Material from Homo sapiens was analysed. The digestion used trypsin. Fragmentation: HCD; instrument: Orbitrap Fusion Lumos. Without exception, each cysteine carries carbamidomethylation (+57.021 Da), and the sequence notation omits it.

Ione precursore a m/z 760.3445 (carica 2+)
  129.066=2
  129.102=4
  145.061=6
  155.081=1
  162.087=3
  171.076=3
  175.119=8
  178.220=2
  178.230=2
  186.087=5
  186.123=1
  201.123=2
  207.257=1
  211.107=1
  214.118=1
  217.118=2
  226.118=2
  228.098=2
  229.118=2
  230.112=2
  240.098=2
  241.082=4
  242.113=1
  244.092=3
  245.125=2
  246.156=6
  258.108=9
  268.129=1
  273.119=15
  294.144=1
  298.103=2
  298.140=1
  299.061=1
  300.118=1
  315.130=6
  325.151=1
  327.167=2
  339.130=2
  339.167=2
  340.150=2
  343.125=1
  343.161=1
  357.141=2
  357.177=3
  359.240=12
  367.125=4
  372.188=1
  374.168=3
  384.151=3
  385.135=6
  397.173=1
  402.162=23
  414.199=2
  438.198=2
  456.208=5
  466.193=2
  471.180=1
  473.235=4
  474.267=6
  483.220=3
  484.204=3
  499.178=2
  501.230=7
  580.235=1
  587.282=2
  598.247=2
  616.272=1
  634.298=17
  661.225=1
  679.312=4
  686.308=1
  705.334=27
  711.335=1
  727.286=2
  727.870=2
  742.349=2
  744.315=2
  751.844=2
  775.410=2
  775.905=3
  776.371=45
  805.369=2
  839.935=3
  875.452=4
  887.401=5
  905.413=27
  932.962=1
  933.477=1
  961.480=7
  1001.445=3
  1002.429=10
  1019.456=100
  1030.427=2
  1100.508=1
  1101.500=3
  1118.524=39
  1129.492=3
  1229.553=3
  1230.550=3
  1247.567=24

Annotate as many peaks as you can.
m/z 175.119: y1
m/z 246.156: y2
m/z 359.240: y3
m/z 474.267: y4
m/z 634.298: y5
m/z 705.334: y6
m/z 776.371: y7
m/z 905.413: y8
m/z 1019.456: y9
m/z 1118.524: y10
m/z 1247.567: y11
m/z 145.061: b2
m/z 273.119: b3
m/z 402.162: b4
m/z 501.230: b5
m/z 744.315: b7
m/z 887.401: y8-H2O
m/z 1001.445: y9-H2O
m/z 1002.429: y9-NH3
m/z 1100.508: y10-H2O
m/z 1101.500: y10-NH3
m/z 1229.553: y11-H2O
m/z 1230.550: y11-NH3
m/z 679.312: y12-H2O++
m/z 384.151: b4-H2O
m/z 385.135: b4-NH3
m/z 483.220: b5-H2O
m/z 484.204: b5-NH3
m/z 598.247: b6-NH3
m/z 727.286: b7-NH3
m/z 245.125: a3
m/z 374.168: a4
m/z 473.235: a5
m/z 186.087: GQ internal
m/z 186.123: VN-CO internal
m/z 201.123: EV-CO internal
m/z 211.107: EV-H2O internal
m/z 214.118: VN internal
m/z 229.118: EV internal
m/z 230.112: QE-CO internal
m/z 240.098: QE-H2O internal
m/z 244.092: NE internal
m/z 258.108: QE internal
m/z 315.130: GQE internal
m/z 325.151: EVN-H2O internal
m/z 339.167: QEV-H2O internal
m/z 343.161: EVN internal
m/z 357.177: QEV internal
m/z 414.199: GQEV internal

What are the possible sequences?
1) SGQEVNEAACDIAR, 0.99

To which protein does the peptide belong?
Betaine--homocysteine S-methyltransferase 1 (BHMT, Q93088), residues 95 to 108.

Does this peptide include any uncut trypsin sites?
No, none.

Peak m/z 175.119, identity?
Identity of m/z 175.119: y1 - the last residue (R), charge 1+.

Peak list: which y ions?
y1, y2, y3, y4, y5, y6, y7, y8, y9, y10 and y11.